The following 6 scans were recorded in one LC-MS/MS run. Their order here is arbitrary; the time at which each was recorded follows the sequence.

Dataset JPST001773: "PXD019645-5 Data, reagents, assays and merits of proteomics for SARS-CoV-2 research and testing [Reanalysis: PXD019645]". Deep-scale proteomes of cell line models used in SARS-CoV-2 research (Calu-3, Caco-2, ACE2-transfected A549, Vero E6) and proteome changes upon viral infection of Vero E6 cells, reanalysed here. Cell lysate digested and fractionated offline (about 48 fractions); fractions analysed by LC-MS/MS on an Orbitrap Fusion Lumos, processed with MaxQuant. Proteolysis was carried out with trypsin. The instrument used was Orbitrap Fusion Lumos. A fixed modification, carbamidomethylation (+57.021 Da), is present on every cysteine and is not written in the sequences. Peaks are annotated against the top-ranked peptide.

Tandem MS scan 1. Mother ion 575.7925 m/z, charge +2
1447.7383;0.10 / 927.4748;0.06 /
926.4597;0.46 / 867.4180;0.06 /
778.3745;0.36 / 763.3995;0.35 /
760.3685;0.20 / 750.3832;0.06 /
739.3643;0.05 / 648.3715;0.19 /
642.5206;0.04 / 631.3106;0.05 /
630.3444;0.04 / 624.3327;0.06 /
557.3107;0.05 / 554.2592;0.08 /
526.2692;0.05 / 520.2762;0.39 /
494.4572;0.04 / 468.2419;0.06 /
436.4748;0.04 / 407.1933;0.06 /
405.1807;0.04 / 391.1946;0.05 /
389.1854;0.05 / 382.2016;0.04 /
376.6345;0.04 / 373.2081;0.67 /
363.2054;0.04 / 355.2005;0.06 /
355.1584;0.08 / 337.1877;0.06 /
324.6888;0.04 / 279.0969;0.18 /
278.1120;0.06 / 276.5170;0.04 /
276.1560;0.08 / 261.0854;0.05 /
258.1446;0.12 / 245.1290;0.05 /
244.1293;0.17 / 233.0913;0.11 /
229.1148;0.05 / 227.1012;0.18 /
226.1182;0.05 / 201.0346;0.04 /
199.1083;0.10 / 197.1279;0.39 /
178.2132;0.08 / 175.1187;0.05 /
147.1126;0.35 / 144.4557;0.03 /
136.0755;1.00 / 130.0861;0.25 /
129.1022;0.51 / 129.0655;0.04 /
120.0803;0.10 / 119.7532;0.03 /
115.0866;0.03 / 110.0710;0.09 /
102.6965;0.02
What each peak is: 136.0755: Y immonium; 373.2081: y3; 129.1022: y1-H2O; 926.4597: y7; 197.1279: a2; 520.2762: y4; 778.3745: b6; 147.1126: y1; 763.3995: y6; 130.0861: y1-NH3; 760.3685: b6-H2O; 648.3715: y5; 279.0969: YD internal; 227.1012: PE internal; 244.1293: DK internal; 258.1446: y2-H2O; 199.1083: PE-CO internal; 120.0803: F immonium; 276.1560: y2; 554.2592: YDKF internal; 750.3832: a6; 407.1933: YDK internal; 355.2005: y3-H2O; 391.1946: DKF internal; 245.1290: FP internal; 631.3106: b5; 324.6888: y5++; 382.2016: y6++
Peptide call: [Gln->pyro-Glu]-QIYDKFPEK [99%]
RT (min): 9.2

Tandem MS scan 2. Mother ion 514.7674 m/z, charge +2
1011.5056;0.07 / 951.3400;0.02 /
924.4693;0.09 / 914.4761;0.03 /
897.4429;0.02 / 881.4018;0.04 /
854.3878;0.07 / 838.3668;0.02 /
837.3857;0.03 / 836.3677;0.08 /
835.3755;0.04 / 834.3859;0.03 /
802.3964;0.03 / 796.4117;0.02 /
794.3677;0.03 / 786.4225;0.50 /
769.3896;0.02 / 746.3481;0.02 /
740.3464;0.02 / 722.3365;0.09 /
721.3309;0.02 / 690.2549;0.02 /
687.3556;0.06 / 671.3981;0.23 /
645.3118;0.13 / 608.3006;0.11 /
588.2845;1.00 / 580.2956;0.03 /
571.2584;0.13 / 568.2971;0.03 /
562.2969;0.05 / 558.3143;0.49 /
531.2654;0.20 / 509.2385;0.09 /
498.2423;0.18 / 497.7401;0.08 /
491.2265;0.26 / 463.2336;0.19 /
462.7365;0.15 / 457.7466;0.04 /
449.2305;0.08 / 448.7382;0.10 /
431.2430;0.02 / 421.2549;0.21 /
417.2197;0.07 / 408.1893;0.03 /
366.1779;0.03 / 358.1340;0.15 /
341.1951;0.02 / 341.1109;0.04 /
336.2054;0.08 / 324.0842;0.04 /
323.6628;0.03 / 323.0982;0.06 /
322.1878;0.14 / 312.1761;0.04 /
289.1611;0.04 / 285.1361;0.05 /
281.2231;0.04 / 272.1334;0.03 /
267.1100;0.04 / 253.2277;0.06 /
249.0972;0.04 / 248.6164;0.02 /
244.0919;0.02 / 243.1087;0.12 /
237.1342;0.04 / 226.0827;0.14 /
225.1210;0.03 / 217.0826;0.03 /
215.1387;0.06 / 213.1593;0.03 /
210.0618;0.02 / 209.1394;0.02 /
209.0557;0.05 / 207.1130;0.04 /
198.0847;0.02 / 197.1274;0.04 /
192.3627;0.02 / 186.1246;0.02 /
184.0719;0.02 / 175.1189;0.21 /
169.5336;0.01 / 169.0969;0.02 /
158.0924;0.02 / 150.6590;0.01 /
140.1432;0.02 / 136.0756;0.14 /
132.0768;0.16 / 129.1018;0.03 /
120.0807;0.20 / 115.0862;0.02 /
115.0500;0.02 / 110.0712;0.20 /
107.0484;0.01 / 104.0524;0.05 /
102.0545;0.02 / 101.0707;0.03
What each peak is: 786.4225: y6; 558.3143: y4; 671.3981: y5; 421.2549: y3; 175.1189: y1; 110.0712: H immonium; 120.0807: F immonium; 358.1340: b3; 322.1878: y2; 226.0827: b2-NH3; 243.1087: b2; 448.7382: y7-H2O++; 336.2054: y5++; 449.2305: y7-NH3++; 457.7466: y7++; 341.1109: b3-NH3; 837.3857: b7-NH3; 366.1779: DIH internal; 101.0707: Q immonium; 914.4761: y7; 769.3896: y6-NH3; 158.0924: y1-NH3
Peptide call: NQDIHVFR [99%]
Likely interfering peptide: EIEHVMNVGNQNR/3 at m/z 513.92, with 289.1611: y2; 417.2197: y3; 509.2385: b4; 531.2654: y4; 588.2845: y5; 608.3006: b5; 687.3556: y6
RT (min): 5.6

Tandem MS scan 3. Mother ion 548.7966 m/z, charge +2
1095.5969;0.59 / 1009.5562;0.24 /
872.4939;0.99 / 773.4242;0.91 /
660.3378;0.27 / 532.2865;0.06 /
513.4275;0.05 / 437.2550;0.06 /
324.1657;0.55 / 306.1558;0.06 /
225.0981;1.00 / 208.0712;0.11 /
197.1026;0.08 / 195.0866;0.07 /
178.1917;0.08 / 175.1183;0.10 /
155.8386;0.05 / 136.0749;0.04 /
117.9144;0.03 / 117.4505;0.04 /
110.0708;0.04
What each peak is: 225.0981: b2; 872.4939: y7; 773.4242: y6; 324.1657: b3; 660.3378: y5; 1009.5562: y8; 175.1183: y1; 197.1026: a2; 306.1558: b3-H2O; 437.2550: b4; 532.2865: y4; 110.0708: H immonium
Peptide call: SHVLQQTQR [99%]
RT (min): 2.6

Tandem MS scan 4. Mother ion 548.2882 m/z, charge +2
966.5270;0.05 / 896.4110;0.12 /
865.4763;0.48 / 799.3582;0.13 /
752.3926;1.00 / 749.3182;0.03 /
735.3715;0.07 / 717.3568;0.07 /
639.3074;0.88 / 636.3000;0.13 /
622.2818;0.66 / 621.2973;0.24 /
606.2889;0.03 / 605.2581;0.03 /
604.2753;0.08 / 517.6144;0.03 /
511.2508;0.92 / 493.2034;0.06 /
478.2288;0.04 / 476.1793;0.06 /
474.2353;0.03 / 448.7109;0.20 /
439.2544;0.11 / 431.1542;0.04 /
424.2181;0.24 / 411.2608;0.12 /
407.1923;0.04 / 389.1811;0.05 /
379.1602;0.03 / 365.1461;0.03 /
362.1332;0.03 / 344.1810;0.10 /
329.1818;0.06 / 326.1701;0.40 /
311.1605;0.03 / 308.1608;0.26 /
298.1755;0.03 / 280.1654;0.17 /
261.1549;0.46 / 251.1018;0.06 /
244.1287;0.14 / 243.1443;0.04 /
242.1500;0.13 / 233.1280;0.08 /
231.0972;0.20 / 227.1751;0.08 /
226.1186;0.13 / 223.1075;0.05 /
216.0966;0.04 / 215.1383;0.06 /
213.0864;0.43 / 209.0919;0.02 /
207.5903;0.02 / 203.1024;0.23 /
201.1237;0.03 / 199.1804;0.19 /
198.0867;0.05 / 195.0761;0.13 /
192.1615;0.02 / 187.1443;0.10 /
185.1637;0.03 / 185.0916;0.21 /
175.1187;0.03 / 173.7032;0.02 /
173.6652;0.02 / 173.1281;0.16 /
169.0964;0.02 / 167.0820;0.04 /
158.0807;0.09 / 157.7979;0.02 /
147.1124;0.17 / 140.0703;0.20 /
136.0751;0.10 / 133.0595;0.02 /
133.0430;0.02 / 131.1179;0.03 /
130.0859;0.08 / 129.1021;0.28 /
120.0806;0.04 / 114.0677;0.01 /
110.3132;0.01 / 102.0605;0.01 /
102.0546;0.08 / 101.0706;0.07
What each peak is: 752.3926: y6; 511.2508: y4; 639.3074: y5; 622.2818: y5-NH3; 865.4763: y7; 261.1549: y2; 213.0864: b2-H2O; 326.1701: b3-H2O; 129.1021: y1-H2O; 621.2973: y5-H2O; 424.2181: y3; 203.1024: a2; 231.0972: b2; 199.1804: LL-CO internal; 147.1124: y1; 244.1287: y2-NH3; 242.1500: LQ internal; 439.2544: b4-H2O; 344.1810: b3; 136.0751: Y immonium; 187.1443: TL-CO internal; 130.0859: y1-NH3; 227.1751: LL internal; 102.0546: a1; 101.0706: Q immonium; 735.3715: y6-NH3; 215.1383: TL internal; 493.2034: QSYN internal; 251.1018: SY internal; 329.1818: LQS internal; 966.5270: y8; 223.1075: SY-CO internal; 198.0867: QS-H2O internal; 216.0966: QS internal; 407.1923: y3-NH3; 243.1443: y2-H2O; 365.1461: SYN internal; 379.1602: QSY internal
Peptide call: ETLLQSYNK [99%]
RT (min): 7.2

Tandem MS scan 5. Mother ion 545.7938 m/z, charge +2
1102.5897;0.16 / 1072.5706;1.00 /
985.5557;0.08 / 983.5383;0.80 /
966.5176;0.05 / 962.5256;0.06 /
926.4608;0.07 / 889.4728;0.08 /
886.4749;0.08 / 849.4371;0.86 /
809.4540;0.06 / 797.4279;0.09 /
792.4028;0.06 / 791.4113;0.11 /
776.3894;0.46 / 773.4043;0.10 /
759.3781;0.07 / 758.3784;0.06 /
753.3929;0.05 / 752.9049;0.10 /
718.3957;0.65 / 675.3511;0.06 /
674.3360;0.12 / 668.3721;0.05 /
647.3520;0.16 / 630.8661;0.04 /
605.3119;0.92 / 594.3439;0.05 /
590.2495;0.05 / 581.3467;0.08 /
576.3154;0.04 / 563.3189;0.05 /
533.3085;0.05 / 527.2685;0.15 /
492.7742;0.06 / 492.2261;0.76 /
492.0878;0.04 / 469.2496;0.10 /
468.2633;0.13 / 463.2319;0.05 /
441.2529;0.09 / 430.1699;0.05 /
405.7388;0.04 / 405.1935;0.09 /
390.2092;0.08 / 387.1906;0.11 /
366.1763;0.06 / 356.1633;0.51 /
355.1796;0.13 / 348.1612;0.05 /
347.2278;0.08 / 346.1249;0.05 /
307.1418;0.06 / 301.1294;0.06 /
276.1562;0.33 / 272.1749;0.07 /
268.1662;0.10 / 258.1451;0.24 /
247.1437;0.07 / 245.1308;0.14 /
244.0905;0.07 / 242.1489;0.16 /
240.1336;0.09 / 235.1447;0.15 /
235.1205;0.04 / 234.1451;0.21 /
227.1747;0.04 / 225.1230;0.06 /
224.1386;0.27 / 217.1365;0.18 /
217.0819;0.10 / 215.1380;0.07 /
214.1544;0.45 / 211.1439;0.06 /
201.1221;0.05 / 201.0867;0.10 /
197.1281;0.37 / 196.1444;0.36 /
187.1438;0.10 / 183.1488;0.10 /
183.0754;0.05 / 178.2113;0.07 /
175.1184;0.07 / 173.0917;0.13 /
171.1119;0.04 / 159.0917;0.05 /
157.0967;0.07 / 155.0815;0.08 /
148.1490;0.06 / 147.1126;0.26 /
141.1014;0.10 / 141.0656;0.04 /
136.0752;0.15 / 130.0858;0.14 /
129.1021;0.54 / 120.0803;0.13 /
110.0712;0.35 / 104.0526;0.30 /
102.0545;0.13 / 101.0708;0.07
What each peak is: 605.3119: y5; 849.4371: y7; 492.2261: y4; 718.3957: y6; 129.1021: y1-H2O; 356.1633: b3-NH3; 214.1544: a2; 276.1562: y2; 104.0526: M immonium; 224.1386: b2-H2O; 147.1126: y1; 258.1451: y2-H2O; 217.1365: LM-CO internal; 242.1489: b2; 245.1308: LM internal; 130.0858: y1-NH3; 102.0545: E immonium; 355.1796: b3-H2O; 468.2633: b4-H2O; 387.1906: y3-H2O; 469.2496: b4-NH3; 217.0819: SE internal; 405.1935: y3; 797.4279: b7-H2O; 581.3467: b5-H2O; 101.0708: a1; 926.4608: b8-H2O; 962.5256: y8; 225.1230: b2-NH3; 346.1249: SEE internal; 668.3721: b6-H2O; 201.1221: LS internal; 227.1747: LL internal
Peptide call: QLMLLSEEK [99%]
RT (min): 9.8

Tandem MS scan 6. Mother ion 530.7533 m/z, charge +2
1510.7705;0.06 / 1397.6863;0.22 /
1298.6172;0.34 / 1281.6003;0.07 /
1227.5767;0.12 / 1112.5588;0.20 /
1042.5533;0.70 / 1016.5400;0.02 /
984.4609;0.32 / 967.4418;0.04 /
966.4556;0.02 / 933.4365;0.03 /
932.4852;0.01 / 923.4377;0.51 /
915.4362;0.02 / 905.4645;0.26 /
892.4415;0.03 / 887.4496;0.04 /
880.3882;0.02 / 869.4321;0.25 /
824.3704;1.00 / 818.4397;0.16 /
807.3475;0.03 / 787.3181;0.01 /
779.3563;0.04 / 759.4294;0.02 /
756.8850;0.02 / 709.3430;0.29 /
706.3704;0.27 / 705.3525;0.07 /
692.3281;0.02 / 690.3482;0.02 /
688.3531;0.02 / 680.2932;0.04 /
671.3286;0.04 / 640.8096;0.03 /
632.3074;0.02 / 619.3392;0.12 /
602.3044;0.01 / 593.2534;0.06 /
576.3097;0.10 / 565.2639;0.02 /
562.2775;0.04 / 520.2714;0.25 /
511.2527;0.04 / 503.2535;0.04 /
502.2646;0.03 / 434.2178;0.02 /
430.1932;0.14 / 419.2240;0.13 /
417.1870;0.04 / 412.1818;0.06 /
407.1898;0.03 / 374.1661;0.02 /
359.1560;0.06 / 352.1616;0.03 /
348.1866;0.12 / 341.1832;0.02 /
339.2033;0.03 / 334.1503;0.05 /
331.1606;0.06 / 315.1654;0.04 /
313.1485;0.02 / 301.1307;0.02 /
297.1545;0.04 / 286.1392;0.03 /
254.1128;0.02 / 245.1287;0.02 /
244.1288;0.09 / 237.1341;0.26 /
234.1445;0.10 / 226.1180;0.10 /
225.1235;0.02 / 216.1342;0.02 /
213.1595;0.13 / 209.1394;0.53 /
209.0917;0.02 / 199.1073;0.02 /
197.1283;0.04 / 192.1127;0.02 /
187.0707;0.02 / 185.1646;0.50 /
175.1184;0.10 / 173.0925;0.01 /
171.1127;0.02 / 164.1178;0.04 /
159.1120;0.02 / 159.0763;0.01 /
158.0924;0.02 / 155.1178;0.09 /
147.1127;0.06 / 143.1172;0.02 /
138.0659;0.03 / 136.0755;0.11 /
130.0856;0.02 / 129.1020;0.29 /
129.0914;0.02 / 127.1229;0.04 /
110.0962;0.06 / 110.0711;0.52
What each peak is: 824.3704: y6; 209.1394: a2; 110.0711: H immonium; 923.4377: y7; 709.3430: y5; 237.1341: b2; 175.1184: y1; 334.1503: b3-H2O; 417.1870: y3-NH3; 562.2775: y4; 352.1616: b3; 807.3475: y6-NH3; 158.0924: y1-NH3; 434.2178: y3; 787.3181: b6
Peptide call: HVDFQCVR [99%]
RT (min): 4.9